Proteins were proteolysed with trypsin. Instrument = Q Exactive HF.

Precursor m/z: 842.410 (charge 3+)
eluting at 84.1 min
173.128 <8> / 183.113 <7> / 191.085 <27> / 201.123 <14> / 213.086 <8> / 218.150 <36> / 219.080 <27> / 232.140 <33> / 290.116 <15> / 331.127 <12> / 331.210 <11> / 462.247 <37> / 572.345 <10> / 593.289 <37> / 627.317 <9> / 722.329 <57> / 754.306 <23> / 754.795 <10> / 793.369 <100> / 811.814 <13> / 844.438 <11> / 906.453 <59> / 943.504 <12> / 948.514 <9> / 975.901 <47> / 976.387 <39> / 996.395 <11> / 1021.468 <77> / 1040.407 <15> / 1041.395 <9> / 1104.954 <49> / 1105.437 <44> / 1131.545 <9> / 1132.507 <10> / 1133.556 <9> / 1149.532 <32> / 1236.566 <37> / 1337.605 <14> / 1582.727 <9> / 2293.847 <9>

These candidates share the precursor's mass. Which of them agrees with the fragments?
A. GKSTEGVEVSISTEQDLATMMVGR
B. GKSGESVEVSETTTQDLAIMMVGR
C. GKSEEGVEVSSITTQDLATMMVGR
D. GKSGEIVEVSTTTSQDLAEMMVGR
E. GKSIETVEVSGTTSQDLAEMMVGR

E, that is, GKSIETVEVSGTTSQDLAEMMVGR.

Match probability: 0.99
Assignments: y2 at 232.140, y3 at 331.210, y4 at 462.247, y5 at 593.289, y6 at 722.329, y7 at 793.369, y8 at 906.453, y9 at 1021.468, y10 at 1149.532, y11 at 1236.566, y12 at 1337.605, y15 at 1582.727, b8 at 844.438, b9 at 943.504, y10-H2O at 1131.545, y10-NH3 at 1132.507, SI-CO internal at 173.128, SI-H2O internal at 183.113, SI internal at 201.123